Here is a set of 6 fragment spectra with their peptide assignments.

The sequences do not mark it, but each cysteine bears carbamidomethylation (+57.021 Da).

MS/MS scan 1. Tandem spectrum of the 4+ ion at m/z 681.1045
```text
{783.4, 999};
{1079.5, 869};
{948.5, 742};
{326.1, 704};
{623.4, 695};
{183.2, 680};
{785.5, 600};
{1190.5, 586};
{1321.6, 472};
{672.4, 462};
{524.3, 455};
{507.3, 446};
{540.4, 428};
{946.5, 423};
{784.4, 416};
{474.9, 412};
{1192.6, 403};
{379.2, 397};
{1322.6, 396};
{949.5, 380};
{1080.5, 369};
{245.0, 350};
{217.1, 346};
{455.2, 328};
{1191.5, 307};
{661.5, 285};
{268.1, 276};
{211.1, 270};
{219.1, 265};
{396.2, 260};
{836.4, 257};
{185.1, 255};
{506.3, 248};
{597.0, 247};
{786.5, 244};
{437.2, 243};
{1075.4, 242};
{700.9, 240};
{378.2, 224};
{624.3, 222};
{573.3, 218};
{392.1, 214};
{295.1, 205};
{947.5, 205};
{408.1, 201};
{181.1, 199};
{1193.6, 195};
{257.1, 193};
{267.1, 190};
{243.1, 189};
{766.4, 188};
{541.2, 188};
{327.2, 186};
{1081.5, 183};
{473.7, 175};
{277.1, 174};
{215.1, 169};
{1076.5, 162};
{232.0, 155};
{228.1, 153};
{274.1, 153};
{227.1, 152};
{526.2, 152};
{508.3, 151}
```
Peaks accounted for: 268.1 [y2 +LK(+8)], 396.2 [y3 +Q], 524.3 [y4 +Q], 623.4 [y5 +V], 783.4 [y6 +C], 946.5 [y7 +Y], 1075.4 [y8 +E], 1190.5 [y9 +D], 274.1 [b2 +K(+8)H], 573.3 [b5 +GLE], 672.4 [b6 +V], 785.5 [b7 +I], 948.5 [b8 +Y], 474.9 [b8++], 1079.5 [b9 +M], 540.4 [b9++], 1192.6 [b10 +I], 597.0 [b10++], 1321.6 [b11 +E], 661.5 [b11++], 378.2 [y3-H2O], 379.2 [y3-NH3], 506.3 [y4-H2O], 507.3 [y4-NH3], 257.1 [b2-NH3], 473.7 [y7++ or b12+++], 700.9 [y11++ or b12-H2O++], 766.4 [b13++ or y6-NH3], 508.3 [y4-NH3 isotope], 624.3 [y5 isotope], 784.4 [y6 isotope], 786.5 [b7 isotope], 947.5 [y7 isotope], 949.5 [b8 isotope], 1076.5 [y8 isotope], 1080.5 [b9 isotope], 1191.5 [y9 isotope], 1193.6 [b10 isotope], 1322.6 [b11 isotope]
Matches:
1. K(+8)HGLEVIYMIEPIDEYCVQQLK(+8) [0.99]
PTMs: a heavy SILAC label on K1 and a heavy SILAC label on K22
Protein match: Heat shock protein HSP 90-alpha (HSP90AA1, P07900)
Residues: 513-534

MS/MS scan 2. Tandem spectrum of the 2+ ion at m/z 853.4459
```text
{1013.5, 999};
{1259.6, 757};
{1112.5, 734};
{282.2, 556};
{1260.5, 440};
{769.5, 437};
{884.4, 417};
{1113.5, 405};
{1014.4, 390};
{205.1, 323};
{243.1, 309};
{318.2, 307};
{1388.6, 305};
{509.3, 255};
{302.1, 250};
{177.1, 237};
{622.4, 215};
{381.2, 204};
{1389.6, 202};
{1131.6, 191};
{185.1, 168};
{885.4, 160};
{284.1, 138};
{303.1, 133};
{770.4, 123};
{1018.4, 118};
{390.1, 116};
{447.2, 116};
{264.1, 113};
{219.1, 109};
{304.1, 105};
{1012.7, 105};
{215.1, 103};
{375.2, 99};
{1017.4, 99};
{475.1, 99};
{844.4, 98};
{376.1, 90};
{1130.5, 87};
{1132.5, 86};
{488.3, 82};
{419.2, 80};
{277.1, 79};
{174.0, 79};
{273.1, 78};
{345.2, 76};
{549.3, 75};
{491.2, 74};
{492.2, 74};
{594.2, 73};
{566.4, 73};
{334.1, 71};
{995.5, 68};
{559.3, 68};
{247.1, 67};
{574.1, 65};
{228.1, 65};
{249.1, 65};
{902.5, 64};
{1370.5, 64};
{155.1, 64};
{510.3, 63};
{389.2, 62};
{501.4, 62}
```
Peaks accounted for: 185.1 [y1 +R(+10)], 282.2 [y2 +P], 381.2 [y3 +V], 509.3 [y4 +Q], 622.4 [y5 +I], 769.5 [y6 +F], 884.4 [y7 +D], 1013.5 [y8 +E], 1112.5 [y9 +V], 1259.6 [y10 +F], 1388.6 [y11 +E], 205.1 [b2 +GF], 318.2 [b3 +L], 447.2 [b4 +E], 594.2 [b5 +F], 264.1 [y2-H2O], 491.2 [y4-H2O], 995.5 [y8-H2O], 1370.5 [y11-H2O], 177.1 [a2], 419.2 [a4], 566.4 [a5], 844.4 [prec-H2O++], 510.3 [y4 isotope], 770.4 [y6 isotope], 885.4 [y7 isotope], 1014.4 [y8 isotope], 1113.5 [y9 isotope], 1260.5 [y10 isotope], 1389.6 [y11 isotope]
Matches:
1. GFLEFVEDFIQVPR(+10) [0.99]
PTMs: a heavy SILAC label on R14
Protein match: RNA-binding protein FXR1 (FXR1, P51114)
Residues: 277-290

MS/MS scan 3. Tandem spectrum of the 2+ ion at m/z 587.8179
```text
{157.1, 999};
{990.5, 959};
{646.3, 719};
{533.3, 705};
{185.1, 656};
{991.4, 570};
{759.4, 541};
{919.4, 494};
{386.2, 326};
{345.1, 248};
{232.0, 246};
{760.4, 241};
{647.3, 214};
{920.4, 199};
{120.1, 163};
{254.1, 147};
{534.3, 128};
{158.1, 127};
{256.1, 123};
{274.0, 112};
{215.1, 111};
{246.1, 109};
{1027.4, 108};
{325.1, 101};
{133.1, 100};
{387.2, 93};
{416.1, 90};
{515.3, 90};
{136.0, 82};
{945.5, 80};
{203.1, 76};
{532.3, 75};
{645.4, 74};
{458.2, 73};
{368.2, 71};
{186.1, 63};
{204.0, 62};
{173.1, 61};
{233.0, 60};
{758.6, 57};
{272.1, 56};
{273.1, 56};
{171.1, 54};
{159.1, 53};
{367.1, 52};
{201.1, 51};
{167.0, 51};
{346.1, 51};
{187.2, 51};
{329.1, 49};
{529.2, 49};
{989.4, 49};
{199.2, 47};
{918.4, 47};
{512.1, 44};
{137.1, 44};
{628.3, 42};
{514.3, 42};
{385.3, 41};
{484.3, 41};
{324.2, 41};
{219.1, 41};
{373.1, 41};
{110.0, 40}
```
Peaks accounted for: 272.1 [y2 +SR(+10)], 329.1 [y3 +G], 386.2 [y4 +G], 533.3 [y5 +F], 646.3 [y6 +L], 759.4 [y7 +L], 919.4 [y8 +C], 990.5 [y9 +A], 256.1 [b3 +AIA], 416.1 [b4 +C], 529.2 [b5 +L], 254.1 [y2-H2O], 368.2 [y4-H2O], 515.3 [y5-H2O], 628.3 [y6-H2O], 157.1 [a2], 185.1 [y1 or b2], 120.1 [F immonium], 387.2 [y4 isotope], 534.3 [y5 isotope], 647.3 [y6 isotope], 760.4 [y7 isotope], 920.4 [y8 isotope], 991.4 [y9 isotope]
Matches:
1. AIACLLFGGSR(+10) [0.99]
PTMs: a heavy SILAC label on R11
Protein match: DNA replication licensing factor MCM5 (MCM5, P33992)
Residues: 352-362

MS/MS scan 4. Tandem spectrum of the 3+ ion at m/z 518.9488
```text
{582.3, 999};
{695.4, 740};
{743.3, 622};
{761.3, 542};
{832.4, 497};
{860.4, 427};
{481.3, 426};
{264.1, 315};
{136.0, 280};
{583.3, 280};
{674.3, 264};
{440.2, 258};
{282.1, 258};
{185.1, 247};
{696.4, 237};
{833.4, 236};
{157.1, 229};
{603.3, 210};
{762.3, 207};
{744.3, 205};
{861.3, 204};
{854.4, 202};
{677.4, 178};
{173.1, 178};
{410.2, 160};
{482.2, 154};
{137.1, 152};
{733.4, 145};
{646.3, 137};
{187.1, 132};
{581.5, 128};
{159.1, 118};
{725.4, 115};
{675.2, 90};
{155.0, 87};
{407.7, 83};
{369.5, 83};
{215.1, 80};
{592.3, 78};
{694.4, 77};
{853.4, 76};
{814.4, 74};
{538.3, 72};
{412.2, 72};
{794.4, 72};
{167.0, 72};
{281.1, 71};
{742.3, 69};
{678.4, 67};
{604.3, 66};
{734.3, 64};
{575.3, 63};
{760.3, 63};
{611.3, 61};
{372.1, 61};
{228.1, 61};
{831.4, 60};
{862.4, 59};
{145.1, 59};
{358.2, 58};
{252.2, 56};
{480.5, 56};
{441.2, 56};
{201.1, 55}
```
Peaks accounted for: 185.1 [y1 +R(+10)], 282.1 [y2 +P], 410.2 [y3 +Q], 481.3 [y4 +A], 582.3 [y5 +T], 695.4 [y6 +L], 794.4 [y7 +V], 440.2 [b3 +R(+10)CL], 603.3 [b4 +Y], 674.3 [b5 +A], 761.3 [b6 +S], 860.4 [b7 +V], 264.1 [y2-H2O], 743.3 [b6-H2O], 412.2 [a3], 575.3 [a4], 646.3 [a5], 136.0 [Y immonium], 482.2 [y4 isotope], 583.3 [y5 isotope], 604.3 [b4 isotope], 675.2 [b5 isotope], 696.4 [y6 isotope], 744.3 [b6-H2O isotope], 762.3 [b6 isotope], 861.3 [b7 isotope]
Matches:
1. R(+10)CLYASVLTAQPR(+10) [0.99]
PTMs: a heavy SILAC label on R1 and a heavy SILAC label on R13
Protein match: Elongation factor 2 (EEF2, P13639)
Residues: 727-739

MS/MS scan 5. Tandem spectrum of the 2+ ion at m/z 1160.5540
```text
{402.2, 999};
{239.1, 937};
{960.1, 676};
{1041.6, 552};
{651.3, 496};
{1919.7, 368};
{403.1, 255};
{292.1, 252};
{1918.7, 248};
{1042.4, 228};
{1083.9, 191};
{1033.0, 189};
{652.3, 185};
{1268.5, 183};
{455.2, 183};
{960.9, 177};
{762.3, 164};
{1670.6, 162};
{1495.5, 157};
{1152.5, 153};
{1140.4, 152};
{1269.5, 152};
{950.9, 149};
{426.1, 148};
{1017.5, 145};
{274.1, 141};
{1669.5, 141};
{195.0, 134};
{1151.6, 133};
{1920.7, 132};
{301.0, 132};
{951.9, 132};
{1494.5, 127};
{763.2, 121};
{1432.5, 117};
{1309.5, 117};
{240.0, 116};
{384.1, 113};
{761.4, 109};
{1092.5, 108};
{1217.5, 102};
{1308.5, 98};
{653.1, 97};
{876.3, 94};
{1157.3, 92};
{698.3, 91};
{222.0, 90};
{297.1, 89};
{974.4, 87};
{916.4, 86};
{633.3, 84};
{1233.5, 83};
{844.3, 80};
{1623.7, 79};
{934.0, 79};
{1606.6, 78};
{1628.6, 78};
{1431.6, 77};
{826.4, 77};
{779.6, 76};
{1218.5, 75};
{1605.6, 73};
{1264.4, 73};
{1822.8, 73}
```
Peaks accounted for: 292.1 [y2 +HK(+8)], 455.2 [y3 +Y], 651.3 [y5 +PV], 916.4 [y7 +HQ], 1017.5 [y8 +T], 1308.5 [y10 +YQ], 1494.5 [y12 +GE], 876.3 [y14++ +QQ], 960.1 [y16++ +PA], 1041.6 [y17++ +Y], 239.1 [b2 +TH], 402.2 [b3 +Y], 698.3 [b6 +PAQ], 826.4 [b7 +Q], 274.1 [y2-H2O], 633.3 [y5-H2O], 761.4 [y6-H2O], 762.3 [y6-NH3], 1605.6 [y13-NH3], 950.9 [y16-H2O++], 222.0 [b2-NH3], 384.1 [b3-H2O], 1151.6 [prec-H2O++], 1152.5 [prec-NH3++], 403.1 [b3 isotope], 652.3 [y5 isotope], 1606.6 [y13-NH3 isotope]
Matches:
1. THYPAQQGEYQTHQPVYHK(+8) [0.99]
PTMs: a heavy SILAC label on K19
Protein match: BAG family molecular chaperone regulator 3 (BAG3, O95817)
Residues: 231-249

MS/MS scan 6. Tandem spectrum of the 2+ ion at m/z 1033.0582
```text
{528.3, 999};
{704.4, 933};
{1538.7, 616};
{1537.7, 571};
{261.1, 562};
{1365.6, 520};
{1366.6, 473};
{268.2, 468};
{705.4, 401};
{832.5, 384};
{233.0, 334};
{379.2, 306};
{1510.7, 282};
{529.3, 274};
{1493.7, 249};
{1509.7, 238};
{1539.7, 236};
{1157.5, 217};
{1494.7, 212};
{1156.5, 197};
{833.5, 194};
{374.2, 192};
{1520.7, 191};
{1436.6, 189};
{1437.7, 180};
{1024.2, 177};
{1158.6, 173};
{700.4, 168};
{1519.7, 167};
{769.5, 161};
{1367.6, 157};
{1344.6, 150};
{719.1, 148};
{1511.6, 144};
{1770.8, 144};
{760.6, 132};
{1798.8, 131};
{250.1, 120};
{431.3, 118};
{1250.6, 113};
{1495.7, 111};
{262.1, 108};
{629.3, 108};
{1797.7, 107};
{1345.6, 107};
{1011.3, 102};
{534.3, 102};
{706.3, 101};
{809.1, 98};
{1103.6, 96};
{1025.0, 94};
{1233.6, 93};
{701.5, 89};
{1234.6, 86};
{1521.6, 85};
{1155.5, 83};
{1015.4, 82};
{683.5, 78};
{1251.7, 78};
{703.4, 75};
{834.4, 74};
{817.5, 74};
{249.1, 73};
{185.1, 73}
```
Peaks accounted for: 268.2 [y2 +IK(+8)], 431.3 [y3 +Y], 528.3 [y4 +P], 629.3 [y5 +T], 700.4 [y6 +A], 1233.6 [y11], 379.2 [b3 +VIR(+10)], 704.4 [b6 +PLD], 832.5 [b7 +Q], 1103.6 [b10 +PSS], 1250.6 [b11 +F], 1365.6 [b12 +D], 1436.6 [b13 +A], 1537.7 [b14 +T], 769.5 [b14++], 1797.7 [b16 +PY], 250.1 [y2-H2O], 1344.6 [y12-NH3], 1519.7 [b14-H2O], 1520.7 [b14-NH3], 185.1 [a2], 1024.2 [prec-H2O++], 529.3 [y4 isotope], 701.5 [y6 isotope], 705.4 [b6 isotope], 833.5 [b7 isotope], 1234.6 [y11 isotope], 1251.7 [b11 isotope], 1345.6 [y12-NH3 isotope], 1366.6 [b12 isotope], 1437.7 [b13 isotope], 1521.6 [b14-NH3 isotope], 1538.7 [b14 isotope], 1798.8 [b16 isotope]
Matches:
1. VIR(+10)PLDQPSSFDATPYIK(+8) [0.99]
PTMs: a heavy SILAC label on R3 and a heavy SILAC label on K18
Protein match: Cullin-associated NEDD8-dissociated protein 1 (CAND1, Q86VP6)
Residues: 549-566

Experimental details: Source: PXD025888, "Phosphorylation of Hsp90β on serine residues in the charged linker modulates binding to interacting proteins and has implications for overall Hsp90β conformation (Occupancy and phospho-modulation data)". The sample comes from Homo sapiens. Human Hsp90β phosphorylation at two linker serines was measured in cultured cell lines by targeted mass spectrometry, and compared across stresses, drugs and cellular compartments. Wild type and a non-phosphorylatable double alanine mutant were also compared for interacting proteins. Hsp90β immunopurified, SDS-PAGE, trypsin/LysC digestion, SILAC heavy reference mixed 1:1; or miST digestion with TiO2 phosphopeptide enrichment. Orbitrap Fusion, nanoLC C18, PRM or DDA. The measurements were made on Orbitrap Fusion. MS2 resolution: low (0.5 m/z tolerance).